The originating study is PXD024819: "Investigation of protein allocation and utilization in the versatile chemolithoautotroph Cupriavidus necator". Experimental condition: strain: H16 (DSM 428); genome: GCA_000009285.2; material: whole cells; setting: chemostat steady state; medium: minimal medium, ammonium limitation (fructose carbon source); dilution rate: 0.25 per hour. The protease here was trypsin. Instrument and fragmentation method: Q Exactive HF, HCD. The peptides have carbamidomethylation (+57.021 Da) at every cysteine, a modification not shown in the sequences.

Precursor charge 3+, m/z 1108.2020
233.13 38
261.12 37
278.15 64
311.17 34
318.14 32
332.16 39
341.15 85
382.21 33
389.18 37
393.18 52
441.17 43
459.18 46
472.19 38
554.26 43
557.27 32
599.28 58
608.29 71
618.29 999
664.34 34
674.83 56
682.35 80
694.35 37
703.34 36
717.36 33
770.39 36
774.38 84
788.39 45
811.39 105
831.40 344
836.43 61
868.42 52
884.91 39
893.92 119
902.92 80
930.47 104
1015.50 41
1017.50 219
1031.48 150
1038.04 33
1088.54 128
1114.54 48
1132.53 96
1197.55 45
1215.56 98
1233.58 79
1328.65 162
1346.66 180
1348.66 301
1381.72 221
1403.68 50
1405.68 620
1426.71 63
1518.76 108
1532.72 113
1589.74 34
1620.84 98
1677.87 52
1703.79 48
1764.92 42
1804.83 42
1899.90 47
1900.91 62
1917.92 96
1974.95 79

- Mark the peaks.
  m/z 278.15: y2
m/z 393.18: y3
m/z 261.12: y4 2+
m/z 618.29: y5
m/z 717.36: y6
m/z 774.38: y7
m/z 831.40: y8
m/z 930.47: y9
m/z 1017.50: y10
m/z 1088.54: y11
m/z 1348.66: y13
m/z 674.83: y13 2+
m/z 1405.68: y14
m/z 703.34: y14 2+
m/z 1518.76: y15
m/z 682.35: b7
m/z 811.39: b8
m/z 868.42: b9
m/z 1031.48: b10
m/z 1132.53: b11
m/z 1233.58: b12
m/z 1346.66: b13
m/z 1403.68: b14
m/z 1532.72: b15
m/z 1589.74: b16
m/z 1703.79: b17
m/z 1804.83: b18
m/z 902.92: b18 2+
m/z 1917.92: b19
m/z 1974.95: b20
m/z 664.34: b7-H2O
m/z 1215.56: b12-H2O
m/z 608.29: b12-H2O 2+
m/z 1328.65: b13-H2O
m/z 893.92: b18-H2O 2+
m/z 1899.90: b19-H2O
m/z 1900.91: b19-NH3
m/z 311.17: internal GGVP
m/z 318.14: internal GPY
m/z 332.16: internal PYA
m/z 341.15: internal PQD
m/z 382.21: internal GVPQ
m/z 389.18: internal GPYA
m/z 472.19: internal PQDM

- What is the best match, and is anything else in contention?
  1. VGSHTTVEGYTTIGEGNTIGPYASVGGVPQDMK	secure, 99%